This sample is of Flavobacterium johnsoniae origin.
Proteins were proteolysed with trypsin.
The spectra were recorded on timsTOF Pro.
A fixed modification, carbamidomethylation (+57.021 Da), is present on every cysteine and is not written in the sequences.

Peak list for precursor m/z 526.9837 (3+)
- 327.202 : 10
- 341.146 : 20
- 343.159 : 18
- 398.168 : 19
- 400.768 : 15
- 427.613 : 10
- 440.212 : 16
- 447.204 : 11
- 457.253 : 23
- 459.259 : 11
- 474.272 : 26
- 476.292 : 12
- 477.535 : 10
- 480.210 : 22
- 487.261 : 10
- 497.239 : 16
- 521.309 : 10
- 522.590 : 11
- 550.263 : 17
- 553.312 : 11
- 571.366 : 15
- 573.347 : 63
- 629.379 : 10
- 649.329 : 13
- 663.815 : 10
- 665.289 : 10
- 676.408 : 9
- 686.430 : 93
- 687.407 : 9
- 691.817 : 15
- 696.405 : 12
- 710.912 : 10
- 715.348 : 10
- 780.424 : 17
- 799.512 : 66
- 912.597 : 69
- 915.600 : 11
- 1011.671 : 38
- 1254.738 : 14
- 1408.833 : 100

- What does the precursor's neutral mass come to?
  In daltons, 1577.929, from (m/z − 1.00728) × 3.

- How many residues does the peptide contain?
  The peptide has 15 residues.

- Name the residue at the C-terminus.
  Residue: arginine (R).

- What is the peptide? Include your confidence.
  1. GLGPDQVLILVNGKR, very high, 99%

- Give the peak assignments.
  - 1408.83: y13
- 686.43: y6
- 912.60: y8
- 799.51: y7
- 573.35: y5
- 1011.67: y9
- 474.27: y4
- 457.25: y4-NH3
- 341.15: internal PDQ
- 398.17: internal GPDQ
- 343.16: internal DQV
- 550.26: b6-H2O
- 780.42: b8
- 440.21: b5
- 1254.74: y11
- 649.33: b7-H2O
- 696.41: y13-NH3++
- 521.31: precursor-NH3+++
- 327.20: internal LVN
- 676.41: y12++

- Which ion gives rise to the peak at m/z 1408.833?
  Peak m/z 1408.833 -> y13: the last 13 residues (GPDQVLILVNGKR), charge 1+.